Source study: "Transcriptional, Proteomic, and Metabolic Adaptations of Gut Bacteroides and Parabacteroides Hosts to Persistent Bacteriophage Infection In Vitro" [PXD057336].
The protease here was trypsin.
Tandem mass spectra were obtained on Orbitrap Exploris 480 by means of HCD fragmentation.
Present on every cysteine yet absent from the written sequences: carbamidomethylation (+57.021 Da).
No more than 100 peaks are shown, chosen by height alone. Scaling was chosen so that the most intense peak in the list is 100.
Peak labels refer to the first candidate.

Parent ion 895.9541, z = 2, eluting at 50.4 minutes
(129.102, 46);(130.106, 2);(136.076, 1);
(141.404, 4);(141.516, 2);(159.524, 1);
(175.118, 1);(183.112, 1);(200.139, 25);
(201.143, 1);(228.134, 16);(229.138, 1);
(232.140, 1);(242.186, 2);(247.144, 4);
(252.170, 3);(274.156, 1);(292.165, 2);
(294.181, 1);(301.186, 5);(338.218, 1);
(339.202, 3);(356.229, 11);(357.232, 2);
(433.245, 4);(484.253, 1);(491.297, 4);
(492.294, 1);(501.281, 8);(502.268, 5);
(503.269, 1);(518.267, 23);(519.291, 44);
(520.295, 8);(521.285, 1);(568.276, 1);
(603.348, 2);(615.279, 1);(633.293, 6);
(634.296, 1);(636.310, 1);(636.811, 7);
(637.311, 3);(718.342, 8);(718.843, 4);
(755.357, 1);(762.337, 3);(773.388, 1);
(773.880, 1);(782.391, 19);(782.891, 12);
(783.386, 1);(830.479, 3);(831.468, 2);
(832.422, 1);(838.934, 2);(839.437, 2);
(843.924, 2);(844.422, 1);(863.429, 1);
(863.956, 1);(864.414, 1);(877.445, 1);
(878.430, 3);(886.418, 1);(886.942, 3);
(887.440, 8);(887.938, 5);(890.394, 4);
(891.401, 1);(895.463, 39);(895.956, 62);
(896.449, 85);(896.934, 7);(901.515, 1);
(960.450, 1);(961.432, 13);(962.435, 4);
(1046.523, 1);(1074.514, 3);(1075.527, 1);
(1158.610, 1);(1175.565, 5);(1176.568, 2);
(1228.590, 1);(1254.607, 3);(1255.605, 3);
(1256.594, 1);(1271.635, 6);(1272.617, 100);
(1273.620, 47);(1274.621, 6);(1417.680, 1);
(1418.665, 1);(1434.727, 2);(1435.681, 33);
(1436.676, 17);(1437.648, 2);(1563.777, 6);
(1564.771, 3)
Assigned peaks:
175.118	y1
232.140	y2
518.267	y5
633.293	y6
762.337	y7
890.394	y8
961.432	y9
1074.514	y10
1175.565	y11
1272.617	y12
636.811	y12²⁺
1435.681	y13
718.342	y13²⁺
1563.777	y14
782.391	y14²⁺
838.934	y15²⁺
228.134	b2
356.229	b3
519.291	b4
830.479	b7
901.515	b8
1158.610	b10
615.279	y6-H2O
1254.607	y12-H2O
1417.680	y13-H2O
1418.665	y13-NH3
773.388	y14-H2O²⁺
773.880	y14-NH3²⁺
338.218	b3-H2O
339.202	b3-NH3
501.281	b4-H2O
502.268	b4-NH3
200.139	a2
491.297	a4
886.942	precursor-H2O²⁺
887.440	precursor-NH3²⁺
895.956	precursor²⁺
242.186	IK internal
292.165	KY internal
136.076	Imm-Y
201.143	a2 13C
229.138	b2 13C
357.232	b3 13C
503.269	b4-NH3 13C
520.295	b4 13C
634.296	y6 13C
637.311	y12²⁺ 13C
718.843	y13²⁺ 13C
782.891	y14²⁺ 13C
783.386	y14²⁺ 13C2
839.437	y15²⁺ 13C
887.938	precursor-NH3²⁺ 13C
891.401	y8 13C
896.449	precursor²⁺ 13C
962.435	y9 13C
1075.527	y10 13C
1176.568	y11 13C
1255.605	y12-H2O 13C
1273.620	y12 13C
1274.621	y12 13C2
1436.676	y13 13C
1564.771	y14 13C
Best match: NIKYPTIAQEN(deam)GTQGR (confidence 0.99)
PTMs: deamidation on N11; Error: -1.2 ppm; Matched intensity: 81%; Bond coverage: 13 of 15; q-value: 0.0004; Observed mass: 1789.894 Da; Residues the ladder does not order: G12-Q14